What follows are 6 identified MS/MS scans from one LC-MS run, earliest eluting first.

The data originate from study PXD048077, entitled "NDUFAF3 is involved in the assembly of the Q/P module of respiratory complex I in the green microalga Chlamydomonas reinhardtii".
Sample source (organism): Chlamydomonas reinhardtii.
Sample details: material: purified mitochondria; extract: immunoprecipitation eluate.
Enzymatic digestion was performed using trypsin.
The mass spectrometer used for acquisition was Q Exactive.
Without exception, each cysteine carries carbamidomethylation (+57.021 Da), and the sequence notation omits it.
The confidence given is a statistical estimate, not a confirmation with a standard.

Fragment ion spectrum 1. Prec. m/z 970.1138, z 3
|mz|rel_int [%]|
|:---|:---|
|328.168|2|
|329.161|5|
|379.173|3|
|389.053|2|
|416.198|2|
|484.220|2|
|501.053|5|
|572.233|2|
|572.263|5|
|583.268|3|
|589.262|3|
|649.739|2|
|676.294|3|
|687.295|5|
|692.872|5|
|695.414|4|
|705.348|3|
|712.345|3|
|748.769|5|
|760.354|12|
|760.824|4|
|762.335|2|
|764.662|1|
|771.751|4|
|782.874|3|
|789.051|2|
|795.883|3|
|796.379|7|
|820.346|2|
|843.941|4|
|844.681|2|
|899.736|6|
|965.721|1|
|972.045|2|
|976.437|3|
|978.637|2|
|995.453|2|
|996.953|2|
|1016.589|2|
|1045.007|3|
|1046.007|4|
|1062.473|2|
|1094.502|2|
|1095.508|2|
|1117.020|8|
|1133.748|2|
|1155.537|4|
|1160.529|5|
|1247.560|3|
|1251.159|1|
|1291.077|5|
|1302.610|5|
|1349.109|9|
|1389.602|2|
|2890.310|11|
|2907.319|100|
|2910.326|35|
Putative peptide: NVNSSSSGSVDGGAVAPGEAAPHVNPEDMR [fairly confident, 90%]
Chemical formula: C117H186N38O47S
Measured neutral mass: 2907.320 Da
Marked peaks: 328.168 b3 | 484.220 b5-H2O | 572.233 b6-NH3 | 583.268 y10++ | 589.262 b6 | 676.294 b7 | 760.354 y14++ | 795.883 y15++ | 820.346 b9 | 995.453 y20++ | 1045.007 y21++ | 1094.502 y9 | 1095.508 y9 iso1 | 1117.020 y23++ | 1160.529 y24++ | 1247.560 y26++ | 1291.077 y27++ | 1389.602 b16

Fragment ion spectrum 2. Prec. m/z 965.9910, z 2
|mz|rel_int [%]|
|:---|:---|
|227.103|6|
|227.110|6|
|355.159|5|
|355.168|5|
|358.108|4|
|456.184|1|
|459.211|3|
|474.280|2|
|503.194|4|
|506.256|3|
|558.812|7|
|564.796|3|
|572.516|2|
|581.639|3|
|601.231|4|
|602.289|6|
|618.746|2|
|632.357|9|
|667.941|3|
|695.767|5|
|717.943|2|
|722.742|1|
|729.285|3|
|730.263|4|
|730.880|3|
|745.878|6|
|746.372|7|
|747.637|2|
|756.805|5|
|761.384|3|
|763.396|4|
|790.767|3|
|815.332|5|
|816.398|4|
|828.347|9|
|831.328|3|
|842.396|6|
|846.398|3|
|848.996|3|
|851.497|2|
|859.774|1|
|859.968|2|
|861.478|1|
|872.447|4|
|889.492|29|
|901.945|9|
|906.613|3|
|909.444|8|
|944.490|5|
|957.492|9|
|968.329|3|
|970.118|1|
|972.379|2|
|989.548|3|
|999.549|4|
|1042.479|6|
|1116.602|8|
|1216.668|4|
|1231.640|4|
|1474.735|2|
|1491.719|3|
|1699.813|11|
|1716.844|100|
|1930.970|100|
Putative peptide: LTPEQMDQVKETGWLR [confident, 99%]
Chemical formula: C84H135N23O27S
Measured neutral mass: 1929.967 Da
Marked peaks: 227.103 int PE | 355.159 int PEQ | 474.280 y3 | 503.194 int QMDQ | 558.812 y9++ | 601.231 int PEQMD | 632.357 y5 | 729.285 int PEQMDQ | 745.878 y12++ | 761.384 y6 | 872.447 y7-NH3 | 889.492 y7 | 909.444 y15++ | 957.492 precursor-NH3++ | 1042.479 b9 | 1116.602 y9 | 1231.640 y10 | 1699.813 y14-NH3 | 1716.844 y14 | 1930.970 precursor

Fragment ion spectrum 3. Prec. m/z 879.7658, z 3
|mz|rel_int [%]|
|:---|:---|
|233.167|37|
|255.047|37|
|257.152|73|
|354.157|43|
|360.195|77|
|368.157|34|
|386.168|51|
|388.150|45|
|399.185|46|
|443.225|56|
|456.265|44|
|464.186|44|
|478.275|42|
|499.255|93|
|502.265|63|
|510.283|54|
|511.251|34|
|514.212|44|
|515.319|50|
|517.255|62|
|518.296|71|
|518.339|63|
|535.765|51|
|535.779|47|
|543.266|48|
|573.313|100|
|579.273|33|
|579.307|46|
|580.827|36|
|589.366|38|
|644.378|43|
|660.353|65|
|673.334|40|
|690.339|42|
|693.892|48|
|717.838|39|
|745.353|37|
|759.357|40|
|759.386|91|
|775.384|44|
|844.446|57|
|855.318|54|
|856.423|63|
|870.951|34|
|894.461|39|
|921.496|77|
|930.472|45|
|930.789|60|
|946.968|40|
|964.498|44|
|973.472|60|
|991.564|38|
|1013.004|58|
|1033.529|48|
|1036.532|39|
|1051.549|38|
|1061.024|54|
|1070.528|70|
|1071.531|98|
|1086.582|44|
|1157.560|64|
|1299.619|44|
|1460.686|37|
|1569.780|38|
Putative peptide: LSTSGAPPPILSGCAASPEEAAAAAGQR [fairly confident, 90%]
Chemical formula: C110H181N33O40S
Measured neutral mass: 2636.276 Da
Marked peaks: 360.195 y3 | 499.255 b6-H2O | 502.265 y5 | 517.255 b6 | 535.765 y11++ | 573.313 y6 | 579.273 y12++ | 921.496 b10 | 973.472 y10 | 1061.024 y22++ | 1070.528 y11 | 1157.560 y12 | 1299.619 y14

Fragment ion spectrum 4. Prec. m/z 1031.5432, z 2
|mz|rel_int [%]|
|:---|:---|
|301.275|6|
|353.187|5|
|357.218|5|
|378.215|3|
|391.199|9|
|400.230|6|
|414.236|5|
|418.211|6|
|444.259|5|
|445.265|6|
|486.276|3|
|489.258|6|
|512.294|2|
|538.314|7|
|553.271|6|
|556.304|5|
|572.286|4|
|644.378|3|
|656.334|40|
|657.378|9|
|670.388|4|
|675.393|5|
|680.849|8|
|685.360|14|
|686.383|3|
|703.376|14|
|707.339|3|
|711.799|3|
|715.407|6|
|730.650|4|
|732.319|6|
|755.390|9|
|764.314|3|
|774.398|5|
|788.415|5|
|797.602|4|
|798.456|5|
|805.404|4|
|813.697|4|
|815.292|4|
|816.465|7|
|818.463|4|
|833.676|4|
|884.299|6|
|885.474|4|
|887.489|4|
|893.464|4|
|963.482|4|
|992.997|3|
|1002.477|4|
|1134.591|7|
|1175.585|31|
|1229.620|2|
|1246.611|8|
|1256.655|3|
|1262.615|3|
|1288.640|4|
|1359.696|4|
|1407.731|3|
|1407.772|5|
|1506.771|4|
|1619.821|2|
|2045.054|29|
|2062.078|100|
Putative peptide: QALTAAFLAPDAHVPDTPAR [fairly confident, 90%]
Chemical formula: C92H144N26O28
Measured neutral mass: 2061.072 Da
Marked peaks: 391.199 int TAAF | 414.236 b4 | 444.259 y4 | 556.304 b6 | 656.334 y6 | 685.360 b7-H2O | 703.376 b7 | 755.390 y7 | 798.456 b8-H2O | 816.465 b8 | 887.489 b9 | 963.482 y9 | 1175.585 y11 | 1246.611 y12 | 1359.696 y13 | 1506.771 y14 | 2062.078 precursor

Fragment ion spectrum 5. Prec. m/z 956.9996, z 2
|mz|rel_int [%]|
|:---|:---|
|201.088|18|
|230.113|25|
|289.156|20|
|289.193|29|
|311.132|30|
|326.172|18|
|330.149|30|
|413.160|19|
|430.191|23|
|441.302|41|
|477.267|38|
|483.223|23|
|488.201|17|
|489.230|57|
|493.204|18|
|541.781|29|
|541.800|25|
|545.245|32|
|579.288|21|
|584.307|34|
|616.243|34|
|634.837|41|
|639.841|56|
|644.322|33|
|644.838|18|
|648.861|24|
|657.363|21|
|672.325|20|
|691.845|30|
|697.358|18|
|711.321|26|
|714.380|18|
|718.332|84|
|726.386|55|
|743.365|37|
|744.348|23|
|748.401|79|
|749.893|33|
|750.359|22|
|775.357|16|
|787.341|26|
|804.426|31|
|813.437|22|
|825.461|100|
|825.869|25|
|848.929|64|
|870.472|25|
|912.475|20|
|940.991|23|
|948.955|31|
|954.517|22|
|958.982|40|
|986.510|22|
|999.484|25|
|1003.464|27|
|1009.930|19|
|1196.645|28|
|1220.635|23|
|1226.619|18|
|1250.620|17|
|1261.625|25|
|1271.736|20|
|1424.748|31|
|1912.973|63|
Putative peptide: RQAIDAAVQELTQAEAQA [confident, 99%]
Chemical formula: C79H133N25O30
Measured neutral mass: 1911.985 Da
Marked peaks: 201.088 y2-NH3 | 289.156 y3 | 430.191 int TQAE | 477.267 b9++ | 489.230 y5 | 541.781 b10++ | 584.307 b5 | 639.841 b12-H2O++ | 648.861 b12++ | 718.332 y7 | 726.386 b7 | 748.401 b14++ | 825.461 b8 | 912.475 b17++ | 1424.748 b13 | 1912.973 precursor

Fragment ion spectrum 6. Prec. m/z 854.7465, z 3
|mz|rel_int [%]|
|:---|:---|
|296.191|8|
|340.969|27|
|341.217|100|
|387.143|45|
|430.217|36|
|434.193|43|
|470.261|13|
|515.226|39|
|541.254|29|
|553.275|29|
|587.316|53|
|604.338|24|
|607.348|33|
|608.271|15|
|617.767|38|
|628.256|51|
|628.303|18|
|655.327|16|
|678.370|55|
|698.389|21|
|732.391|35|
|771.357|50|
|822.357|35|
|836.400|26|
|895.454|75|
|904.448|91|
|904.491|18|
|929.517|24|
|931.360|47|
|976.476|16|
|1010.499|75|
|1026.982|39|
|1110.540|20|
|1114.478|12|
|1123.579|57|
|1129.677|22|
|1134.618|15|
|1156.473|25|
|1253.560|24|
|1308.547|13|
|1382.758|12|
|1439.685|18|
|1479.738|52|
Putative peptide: QQFGPPDCPEVAIIDYQSTQLR [fairly confident, 90%]
Chemical formula: C112H172N30O37S
Measured neutral mass: 2561.218 Da
Marked peaks: 553.275 y9-H2O++ | 587.316 y5-NH3 | 604.338 y5 | 655.327 b6 | 732.391 y6 | 895.454 y7 | 1010.499 y8 | 1123.579 y9 | 1156.473 b10 | 1308.547 b12-H2O | 1439.685 b13